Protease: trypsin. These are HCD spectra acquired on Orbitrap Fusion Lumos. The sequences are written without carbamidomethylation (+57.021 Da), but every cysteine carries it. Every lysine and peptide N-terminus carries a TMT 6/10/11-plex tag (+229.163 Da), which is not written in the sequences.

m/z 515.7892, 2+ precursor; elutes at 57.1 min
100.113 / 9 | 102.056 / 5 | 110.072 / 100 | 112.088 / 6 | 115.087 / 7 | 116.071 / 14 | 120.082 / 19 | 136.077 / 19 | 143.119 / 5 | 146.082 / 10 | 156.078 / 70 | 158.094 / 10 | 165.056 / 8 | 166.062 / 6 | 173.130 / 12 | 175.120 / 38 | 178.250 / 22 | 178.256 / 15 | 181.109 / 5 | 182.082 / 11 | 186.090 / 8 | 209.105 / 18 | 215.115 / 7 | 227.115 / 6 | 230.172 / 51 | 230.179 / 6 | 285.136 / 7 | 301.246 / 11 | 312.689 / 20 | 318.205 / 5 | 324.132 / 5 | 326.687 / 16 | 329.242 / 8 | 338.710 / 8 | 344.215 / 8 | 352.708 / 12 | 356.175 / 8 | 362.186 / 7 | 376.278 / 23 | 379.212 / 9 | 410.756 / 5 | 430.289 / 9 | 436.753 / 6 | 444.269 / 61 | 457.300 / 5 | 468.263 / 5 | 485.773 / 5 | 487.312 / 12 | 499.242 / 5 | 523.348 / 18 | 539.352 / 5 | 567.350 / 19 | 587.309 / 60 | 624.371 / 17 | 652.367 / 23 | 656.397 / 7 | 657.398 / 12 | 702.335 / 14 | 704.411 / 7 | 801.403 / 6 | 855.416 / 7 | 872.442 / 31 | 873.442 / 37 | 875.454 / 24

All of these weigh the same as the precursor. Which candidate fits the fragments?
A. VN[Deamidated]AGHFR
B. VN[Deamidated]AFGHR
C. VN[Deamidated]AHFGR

C
Matched ions (b and y): 5 for A, 5 for B and 8 for C.

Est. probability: 90%
Interpreted peaks: 110.072 = imm. H; 112.088 = imm. R-NH3; 120.082 = imm. F; 158.094 = y1-NH3; 175.120 = y1; 215.115 = y2-NH3; 230.172 = tag ion; 301.246 = a1; 324.132 = internal N[Deamidated]AH; 326.687 = b4++; 329.242 = b1; 356.175 = internal AHF; 362.186 = y3-NH3; 379.212 = y3; 444.269 = b2; 487.312 = a3; 499.242 = y4-NH3; 587.309 = y5; 624.371 = a4; 652.367 = b4; 702.335 = y6